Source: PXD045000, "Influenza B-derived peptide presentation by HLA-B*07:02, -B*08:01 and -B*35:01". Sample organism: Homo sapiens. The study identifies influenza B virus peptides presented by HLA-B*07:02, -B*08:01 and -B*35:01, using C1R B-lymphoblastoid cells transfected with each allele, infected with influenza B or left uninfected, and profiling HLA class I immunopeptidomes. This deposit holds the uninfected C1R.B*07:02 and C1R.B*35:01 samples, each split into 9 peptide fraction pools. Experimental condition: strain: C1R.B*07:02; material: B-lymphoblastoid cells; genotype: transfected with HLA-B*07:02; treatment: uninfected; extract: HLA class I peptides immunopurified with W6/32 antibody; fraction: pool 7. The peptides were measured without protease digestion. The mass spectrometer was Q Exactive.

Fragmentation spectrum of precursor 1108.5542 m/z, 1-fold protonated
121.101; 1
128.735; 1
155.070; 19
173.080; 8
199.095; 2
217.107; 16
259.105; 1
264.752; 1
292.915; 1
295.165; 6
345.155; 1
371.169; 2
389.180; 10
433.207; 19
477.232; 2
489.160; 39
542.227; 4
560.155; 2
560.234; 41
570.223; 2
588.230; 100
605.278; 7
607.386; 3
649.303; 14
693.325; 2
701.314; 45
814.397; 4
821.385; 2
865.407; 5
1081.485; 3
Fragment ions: b2 at 259.105, y2 at 295.165, b4 at 489.160, a5 at 560.234, b5-H2O at 570.223, b5 at 588.230, b6 at 701.314, b7 at 814.397
Rank 1: [-17.0265]-QFDDVLIYL (confident)
PTMs: cyclisation to pyroglutamate on the N-terminus; Chemical formula: C54H77N9O16; Cleavages seen: 5 of 8; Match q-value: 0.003; Protein match: Intraflagellar transport protein 56 (IFT56, A0AVF1); Measured neutral mass: 1107.547 Da